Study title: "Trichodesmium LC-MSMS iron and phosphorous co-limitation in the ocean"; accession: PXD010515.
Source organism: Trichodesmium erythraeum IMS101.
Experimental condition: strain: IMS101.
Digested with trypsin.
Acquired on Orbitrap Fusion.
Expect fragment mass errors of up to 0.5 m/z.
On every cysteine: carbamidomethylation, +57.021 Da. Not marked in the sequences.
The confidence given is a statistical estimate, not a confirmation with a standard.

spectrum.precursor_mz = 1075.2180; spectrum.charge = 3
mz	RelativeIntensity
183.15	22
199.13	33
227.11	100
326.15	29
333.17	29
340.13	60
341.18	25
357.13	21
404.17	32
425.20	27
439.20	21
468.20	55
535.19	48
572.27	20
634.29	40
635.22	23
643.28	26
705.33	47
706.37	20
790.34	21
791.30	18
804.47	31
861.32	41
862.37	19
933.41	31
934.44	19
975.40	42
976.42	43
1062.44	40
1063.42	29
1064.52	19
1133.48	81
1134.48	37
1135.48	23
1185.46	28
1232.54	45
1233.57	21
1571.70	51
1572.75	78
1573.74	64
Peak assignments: 1133.48 -> y11; 1571.70 -> y15; 535.19 -> y5; 705.33 -> y7; 1232.54 -> y12; 975.40 -> b9; 861.32 -> b8; 1062.44 -> y10; 634.29 -> y6; 1134.48 -> y11 isotope; 404.17 -> y4; 804.47 -> y8; 933.41 -> y9; 1063.42 -> y10 isotope; 326.15 -> b3; 333.17 -> y3; 1185.46 -> b11; 425.20 -> b4; 643.28 -> b6; 1233.57 -> y12 isotope; 790.34 -> b7; 706.37 -> y7 isotope; 572.27 -> b5; 862.37 -> b8 isotope; 934.44 -> y9 isotope
Plausible peptides:
- DPIVFAM[Oxidation]ANPIPEIQPELVAEEVAVMATGR (confidence 0.99)
Chemical formula: C143H231N35O45S2
Intensity explained: 59%
Backbone bonds with an ion: 19 of 29
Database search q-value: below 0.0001
Protein: Malate dehydrogenase (Oxaloacetate decarboxylating) (Tery_3983, Q10XL6)
Residues: 351-380
Species: Trichodesmium erythraeum
Precursor neutral mass: 3222.632 Da